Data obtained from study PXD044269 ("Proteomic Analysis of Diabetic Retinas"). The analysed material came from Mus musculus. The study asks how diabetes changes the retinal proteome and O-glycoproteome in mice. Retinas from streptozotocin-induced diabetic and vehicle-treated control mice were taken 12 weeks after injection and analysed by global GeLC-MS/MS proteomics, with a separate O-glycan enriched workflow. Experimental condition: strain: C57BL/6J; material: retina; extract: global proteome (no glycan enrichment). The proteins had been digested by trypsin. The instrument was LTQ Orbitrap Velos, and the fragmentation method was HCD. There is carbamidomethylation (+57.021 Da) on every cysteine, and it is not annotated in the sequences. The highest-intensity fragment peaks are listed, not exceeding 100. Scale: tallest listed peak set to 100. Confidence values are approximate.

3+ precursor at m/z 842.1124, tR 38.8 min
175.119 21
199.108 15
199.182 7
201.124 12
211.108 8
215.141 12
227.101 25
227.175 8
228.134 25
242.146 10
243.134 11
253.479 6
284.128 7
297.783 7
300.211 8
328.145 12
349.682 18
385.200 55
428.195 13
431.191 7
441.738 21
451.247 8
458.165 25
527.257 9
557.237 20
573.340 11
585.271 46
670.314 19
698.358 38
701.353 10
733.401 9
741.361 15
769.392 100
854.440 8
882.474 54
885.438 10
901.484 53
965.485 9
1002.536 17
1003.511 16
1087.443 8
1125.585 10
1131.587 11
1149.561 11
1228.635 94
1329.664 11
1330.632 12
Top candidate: M(ox)GVE(-h2o)AVIALLEATPETPACVVSLR 35%; else another sequence or form 65%
Marked peaks:
  175.119 y1
  733.401 y6
  901.484 y8
  451.247 y8^2+
  1002.536 y9
  1131.587 y10
  1228.635 y11
  1329.664 y12
  585.271 b6
  698.358 b7
  769.392 b8
  882.474 b9
  199.108 int(TP)
  201.124 int(SL)
  211.108 int(VE(-h2o))
  227.101 int(PE)
  227.175 int(LL)
  243.134 int(LE)
  428.195 int(PACV)